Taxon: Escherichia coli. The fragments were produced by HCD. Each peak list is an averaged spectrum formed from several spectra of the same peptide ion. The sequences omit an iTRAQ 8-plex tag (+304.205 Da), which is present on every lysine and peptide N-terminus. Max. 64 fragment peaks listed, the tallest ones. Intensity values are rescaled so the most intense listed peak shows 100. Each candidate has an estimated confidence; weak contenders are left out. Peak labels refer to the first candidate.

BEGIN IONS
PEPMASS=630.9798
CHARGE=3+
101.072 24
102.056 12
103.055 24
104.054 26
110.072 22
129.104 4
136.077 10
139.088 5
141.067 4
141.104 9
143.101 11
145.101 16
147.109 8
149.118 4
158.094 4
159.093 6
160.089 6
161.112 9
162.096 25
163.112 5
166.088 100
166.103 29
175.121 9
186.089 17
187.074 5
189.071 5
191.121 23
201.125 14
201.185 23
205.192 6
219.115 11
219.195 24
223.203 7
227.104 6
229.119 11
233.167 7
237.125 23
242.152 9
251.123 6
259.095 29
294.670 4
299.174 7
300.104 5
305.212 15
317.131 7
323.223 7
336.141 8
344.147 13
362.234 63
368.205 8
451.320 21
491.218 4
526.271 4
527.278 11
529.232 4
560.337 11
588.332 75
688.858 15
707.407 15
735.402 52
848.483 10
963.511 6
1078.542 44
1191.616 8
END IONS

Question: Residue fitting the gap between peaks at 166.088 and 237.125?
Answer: Subtraction gives 71.037, which matches the residue mass of alanine (A) (71.037).

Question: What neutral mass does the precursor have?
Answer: With 1.00728 as the proton mass, (m/z − 1.00728) × 3 = 1889.918 Da.

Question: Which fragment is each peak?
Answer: 166.09 -> y1+, 237.13 -> y2+, 362.23 -> b1+, 588.33 -> b3+, 735.40 -> b4+, 848.48 -> b5+, 963.51 -> b6+, 1078.54 -> b7+, 1191.62 -> b8+, 219.12 -> y2-H2O+, 560.34 -> a3+, 707.41 -> a4+, 158.09 -> QG-CO internal, 186.09 -> QG internal, 189.07 -> GM internal, 201.13 -> LD-CO internal, 227.10 -> PE internal, 229.12 -> LD internal, 242.15 -> LQ internal, 299.17 -> LQG internal, 317.13 -> QGM internal, 336.14 -> GMF internal, 344.15 -> LDD internal, 491.22 -> FLDD internal, 101.07 -> Imm-Q, 102.06 -> Imm-E, 104.05 -> Imm-M, 305.21 -> cleaved tag

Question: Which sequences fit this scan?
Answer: GPEFLDDLQGMFAF - confident, 99%

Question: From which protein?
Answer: Asparagine synthetase B [glutamine-hydrolyzing] (asnB, P22106), residues 111 to 124.

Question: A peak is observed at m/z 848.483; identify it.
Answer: The identity of the m/z 848.483 peak is b5+: the first 5 residues (GPEFL), charge 1+.

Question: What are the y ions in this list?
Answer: y1 and y2.